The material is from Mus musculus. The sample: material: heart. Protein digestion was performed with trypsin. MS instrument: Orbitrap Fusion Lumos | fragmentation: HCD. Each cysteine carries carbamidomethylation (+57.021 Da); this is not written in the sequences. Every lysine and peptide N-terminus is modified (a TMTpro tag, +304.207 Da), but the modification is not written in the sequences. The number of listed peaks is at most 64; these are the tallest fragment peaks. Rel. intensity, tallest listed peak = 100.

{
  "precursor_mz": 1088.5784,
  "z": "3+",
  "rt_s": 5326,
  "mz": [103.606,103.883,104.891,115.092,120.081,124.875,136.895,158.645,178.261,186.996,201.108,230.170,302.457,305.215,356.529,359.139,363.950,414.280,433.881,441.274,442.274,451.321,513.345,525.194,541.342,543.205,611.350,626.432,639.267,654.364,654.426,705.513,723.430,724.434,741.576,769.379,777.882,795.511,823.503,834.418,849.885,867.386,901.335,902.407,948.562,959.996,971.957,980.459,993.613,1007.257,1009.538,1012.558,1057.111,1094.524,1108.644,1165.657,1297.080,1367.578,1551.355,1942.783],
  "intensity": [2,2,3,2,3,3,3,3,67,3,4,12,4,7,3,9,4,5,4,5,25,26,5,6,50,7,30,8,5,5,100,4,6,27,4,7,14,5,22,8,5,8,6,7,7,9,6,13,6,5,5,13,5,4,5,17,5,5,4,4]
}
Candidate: HVIPM[Oxidation]NPNTDDLFNAVGDGIVLCK
Posterior probability: 99%
PTMs: oxidation on M5
Chemical formula: C131[13C]14H233N33[15N]4O43S2
Monoisotopic mass: 3262.6976 Da
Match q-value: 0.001
Taxon: Mus musculus
Observed mass: 3262.713 Da
Residues the ladder does not order: P4-N6, P7-D11, F13-V16, G19-I20
Identified fragments: 654.426 -> b_3, 541.342 -> b_2, 611.350 -> y_2, 724.434 -> y_3, 451.321 -> y_1, 442.274 -> b_1, 823.503 -> y_4, 1165.657 -> y_8, 777.882 -> b_11++, 1012.558 -> b_6, 359.139 -> internal PM[Oxidation]N, 626.432 -> a_3, 834.418 -> b_12++, 543.205 -> internal PNTDD, 305.215 -> whole tag, 948.562 -> b_6-CH4SO, 993.613 -> y_6, 414.280 -> a_1, 1108.644 -> y_7, 513.345 -> a_2, 120.081 -> F immonium